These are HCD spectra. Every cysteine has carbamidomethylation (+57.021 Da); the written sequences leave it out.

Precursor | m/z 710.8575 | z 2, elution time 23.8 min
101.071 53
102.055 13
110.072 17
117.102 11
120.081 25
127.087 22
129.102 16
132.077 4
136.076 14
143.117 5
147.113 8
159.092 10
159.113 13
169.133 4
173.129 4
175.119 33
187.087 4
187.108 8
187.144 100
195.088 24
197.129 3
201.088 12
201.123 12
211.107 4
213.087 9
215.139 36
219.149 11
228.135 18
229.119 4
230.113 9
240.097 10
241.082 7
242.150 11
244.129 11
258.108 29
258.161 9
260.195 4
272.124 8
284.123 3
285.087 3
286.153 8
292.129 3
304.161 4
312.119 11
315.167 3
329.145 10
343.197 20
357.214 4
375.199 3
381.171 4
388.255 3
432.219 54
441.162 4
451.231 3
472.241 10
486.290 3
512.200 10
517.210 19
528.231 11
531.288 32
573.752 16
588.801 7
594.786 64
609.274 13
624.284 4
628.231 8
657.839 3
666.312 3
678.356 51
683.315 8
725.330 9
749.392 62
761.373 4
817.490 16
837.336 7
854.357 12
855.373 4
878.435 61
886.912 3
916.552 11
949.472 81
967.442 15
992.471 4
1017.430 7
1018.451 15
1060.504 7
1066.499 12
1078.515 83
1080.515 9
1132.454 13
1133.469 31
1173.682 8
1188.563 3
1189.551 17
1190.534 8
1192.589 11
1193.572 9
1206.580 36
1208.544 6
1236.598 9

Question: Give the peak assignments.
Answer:
ion	m/z
y1	175.119
y2	304.161
y3	375.199
y4	432.219
y5	531.288
y6	678.356
y7	749.392
y8	878.435
y9	949.472
y10	1078.515
y11	1206.580
b2	215.139
b3	343.197
b4	472.241
y2-H2O	286.153
y10-H2O	1060.504
y11-H2O	1188.563
y11-NH3	1189.551
y11-H2O²⁺	594.786
b2-H2O	197.129
a2	187.144
internal-EA	201.088
internal-VGA	228.135
internal-QE-CO	230.113
internal-QE-H2O	240.097
internal-LQ	242.150
internal-QE	258.108
internal-AEA	272.124
internal-QEA	329.145
imm. Q	101.071
imm. E	102.055
imm. F	120.081

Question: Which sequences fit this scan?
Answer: TLQEAEAFVGAER
Confidence: 99%

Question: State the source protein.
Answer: Plexin-B2 (PLXNB2, O15031), residues 1124 to 1136.